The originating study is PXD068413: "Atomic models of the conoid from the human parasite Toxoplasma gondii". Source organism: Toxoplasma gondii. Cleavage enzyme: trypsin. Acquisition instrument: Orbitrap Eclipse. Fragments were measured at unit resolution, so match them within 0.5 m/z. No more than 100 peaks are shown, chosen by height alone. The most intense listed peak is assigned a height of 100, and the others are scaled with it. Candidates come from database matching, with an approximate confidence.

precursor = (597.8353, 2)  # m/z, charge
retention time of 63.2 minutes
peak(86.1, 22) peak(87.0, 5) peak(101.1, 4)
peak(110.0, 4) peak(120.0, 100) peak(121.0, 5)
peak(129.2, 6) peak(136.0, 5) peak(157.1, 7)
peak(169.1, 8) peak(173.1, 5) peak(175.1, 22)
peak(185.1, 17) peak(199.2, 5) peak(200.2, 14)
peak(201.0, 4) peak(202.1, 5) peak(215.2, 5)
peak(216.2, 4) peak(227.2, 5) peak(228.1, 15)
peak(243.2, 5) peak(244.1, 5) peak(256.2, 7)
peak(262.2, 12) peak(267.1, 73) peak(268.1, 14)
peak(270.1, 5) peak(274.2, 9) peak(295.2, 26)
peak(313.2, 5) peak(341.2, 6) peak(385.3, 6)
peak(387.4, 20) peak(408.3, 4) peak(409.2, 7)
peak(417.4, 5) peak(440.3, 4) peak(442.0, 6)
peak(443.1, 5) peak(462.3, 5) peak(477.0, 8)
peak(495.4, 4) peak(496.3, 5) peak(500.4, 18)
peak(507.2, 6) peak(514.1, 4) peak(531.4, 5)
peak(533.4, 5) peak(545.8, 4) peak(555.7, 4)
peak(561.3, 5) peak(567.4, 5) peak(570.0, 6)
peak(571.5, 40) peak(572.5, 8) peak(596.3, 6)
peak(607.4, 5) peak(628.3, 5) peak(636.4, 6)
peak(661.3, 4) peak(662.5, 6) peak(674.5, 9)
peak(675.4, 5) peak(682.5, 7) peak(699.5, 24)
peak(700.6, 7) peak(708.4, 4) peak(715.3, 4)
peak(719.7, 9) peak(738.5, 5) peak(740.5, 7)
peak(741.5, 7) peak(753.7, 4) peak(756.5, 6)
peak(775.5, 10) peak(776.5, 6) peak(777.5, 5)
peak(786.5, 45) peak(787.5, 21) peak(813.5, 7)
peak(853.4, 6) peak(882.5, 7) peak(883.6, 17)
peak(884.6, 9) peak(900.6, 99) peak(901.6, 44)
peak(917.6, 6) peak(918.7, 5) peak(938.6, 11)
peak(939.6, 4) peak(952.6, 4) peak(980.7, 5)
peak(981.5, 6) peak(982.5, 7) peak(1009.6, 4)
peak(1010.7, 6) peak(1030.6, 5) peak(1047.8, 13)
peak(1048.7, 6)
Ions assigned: 175.1 [y1 +R], 274.2 [y2 +V], 387.4 [y3 +I], 500.4 [y4 +L], 571.5 [y5 +A], 699.5 [y6 +Q], 786.5 [y7 +S], 900.6 [y8 +N], 1047.8 [y9 +F], 295.2 [b2 +FF], 409.2 [b3 +N], 496.3 [b4 +S], 256.2 [y2-H2O], 682.5 [y6-NH3], 883.6 [y8-NH3], 1030.6 [y9-NH3], 607.4 [b5-NH3], 267.1 [a2], 86.1 [imm L/I], 572.5 [y5 isotope], 700.6 [y6 isotope], 787.5 [y7 isotope], 884.6 [y8-NH3 isotope], 901.6 [y8 isotope], 1048.7 [y9 isotope]
Possible sequences:
* FFNSQALIVR - 0.99
Modifications: none | Chemical formula: C56H87N15O14 | Error: +0.3 ppm | Matched intensity: 50% | Bond coverage: 9 of 9 | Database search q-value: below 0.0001 | Protein: Rhoptry neck protein RON3 (RON3, S8EX30) | Measured neutral mass: 1193.656 Da | Stretches of unproven order: none